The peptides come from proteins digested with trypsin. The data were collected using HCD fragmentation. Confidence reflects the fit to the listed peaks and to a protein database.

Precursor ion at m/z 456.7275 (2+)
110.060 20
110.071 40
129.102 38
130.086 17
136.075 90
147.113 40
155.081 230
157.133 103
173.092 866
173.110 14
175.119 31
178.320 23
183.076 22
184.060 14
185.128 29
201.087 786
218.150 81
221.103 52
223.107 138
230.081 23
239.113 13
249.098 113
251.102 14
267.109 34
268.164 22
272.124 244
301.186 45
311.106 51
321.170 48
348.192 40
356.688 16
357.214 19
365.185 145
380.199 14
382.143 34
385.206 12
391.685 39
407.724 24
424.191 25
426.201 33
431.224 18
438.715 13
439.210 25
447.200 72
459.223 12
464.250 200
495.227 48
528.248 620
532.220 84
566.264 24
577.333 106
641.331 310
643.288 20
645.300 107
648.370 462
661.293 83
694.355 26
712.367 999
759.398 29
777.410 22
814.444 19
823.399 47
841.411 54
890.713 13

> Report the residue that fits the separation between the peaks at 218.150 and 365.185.
The gap amounts to 147.035; the matching residue is methionine (M) with oxidation at residue mass 147.035.

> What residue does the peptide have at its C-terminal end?
Lysine, written K.

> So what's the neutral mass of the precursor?
911.440 Da, which is the difference m/z − 1.00728 multiplied by 2.

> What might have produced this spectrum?
AEAIYM[Oxidation]AK
Match confidence: firm

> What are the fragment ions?
y6 712.367; a2 173.092; b2 201.087; y4 528.248; y6-CH4SO 648.370; y5 641.331; b3 272.124; y4-CH4SO 464.250; y3 365.185; y5-CH4SO 577.333; int. AI-CO 157.133; imm. Y 136.075; y2 218.150; y7 841.411; int. YM[Oxidation] 311.106; y5++ 321.170; int. AIYM[Oxidation] 495.227; y7-H2O 823.399; y3-CH4SO 301.186; int. AIY 348.192; y1 147.113; y1-H2O 129.102; int. YM[Oxidation]A 382.143; int. AI 185.128; int. IYM[Oxidation] 424.191; y7-CH4SO 777.410; b2-H2O 183.076; a4 357.214; y1-NH3 130.086; y6++ 356.688; b4 385.206

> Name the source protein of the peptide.
14-3-3 domain-containing protein (AAT19DRAFT_16068, A0A2T0A5M7, Rhodotorula toruloides), residues 7 to 14; it is shared, with other genes numbering 2.

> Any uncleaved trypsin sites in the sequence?
None were missed.

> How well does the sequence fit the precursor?
m/z calculated: 456.7284. Resulting error: -2.0 ppm.

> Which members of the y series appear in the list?
y1, y2, y3, y4, y5, y6 and y7.